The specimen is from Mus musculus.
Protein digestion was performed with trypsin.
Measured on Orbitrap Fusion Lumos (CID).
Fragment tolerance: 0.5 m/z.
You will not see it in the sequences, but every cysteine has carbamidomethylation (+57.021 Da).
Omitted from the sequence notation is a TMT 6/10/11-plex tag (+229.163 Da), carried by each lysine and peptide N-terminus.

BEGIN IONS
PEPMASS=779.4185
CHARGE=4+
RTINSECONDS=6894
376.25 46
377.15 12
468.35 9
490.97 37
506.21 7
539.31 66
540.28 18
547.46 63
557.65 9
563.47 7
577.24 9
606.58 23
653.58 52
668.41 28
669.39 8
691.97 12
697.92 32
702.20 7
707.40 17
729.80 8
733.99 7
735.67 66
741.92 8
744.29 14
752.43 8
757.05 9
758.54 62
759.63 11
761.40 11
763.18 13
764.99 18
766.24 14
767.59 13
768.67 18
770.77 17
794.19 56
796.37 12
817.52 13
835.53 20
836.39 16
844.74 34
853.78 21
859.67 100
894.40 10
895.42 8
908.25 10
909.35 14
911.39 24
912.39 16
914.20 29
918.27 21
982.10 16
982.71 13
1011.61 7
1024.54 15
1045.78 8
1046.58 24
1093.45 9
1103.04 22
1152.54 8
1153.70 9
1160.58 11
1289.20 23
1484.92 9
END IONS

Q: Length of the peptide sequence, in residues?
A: The peptide has 23 residues.

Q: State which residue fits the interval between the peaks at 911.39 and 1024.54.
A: Here the gap is 113.15, a match for leucine or isoleucine (L/I) with its residue mass of 113.08.

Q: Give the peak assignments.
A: y(1) (376.25) | y(2) (539.31) | y(3) (668.41) | y(4) (796.37) | y(5) (911.39) | y(6) (1024.54) | y(7) (1152.54) | y(10) 2+ (764.99) | y(15) 2+ (1011.61) | b(4) (707.40) | b(7) 2+ (490.97) | b(8) 2+ (547.46) | b(10) 2+ (653.58) | b(11) 2+ (702.20) | b(12) 2+ (758.54) | b(13) 2+ (794.19) | b(14) 2+ (844.74) | b(15) 2+ (918.27) | b(16) 2+ (982.10) | b(18) 2+ (1103.04) | b(19) 2+ (1160.58) | y(5)-NH3 (894.40) | b(14)-H2O 2+ (835.53) | b(8) or b(18)-H2O 2+ (1093.45) | y(1) M+1 (377.15) | y(2) M+1 (540.28) | y(3) M+1 (669.39) | y(5) M+1 (912.39)

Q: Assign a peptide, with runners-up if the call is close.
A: IHVQGTDLPDPIATFQQLDQEYK (prob. 0.99)

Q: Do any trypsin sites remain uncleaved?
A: It has none.

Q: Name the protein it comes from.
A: Probable ATP-dependent RNA helicase DDX52 (Ddx52, Q8K301), residues 150 to 172.

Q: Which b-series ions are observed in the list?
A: b4, b7, b8, b10, b11, b12, b13, b14, b15, b16, b18 and b19.

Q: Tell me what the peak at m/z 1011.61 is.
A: At m/z 1011.61 the ion is y(15) 2+, which denotes the last 15 residues (PDPIATFQQLDQEYK), charge 2+.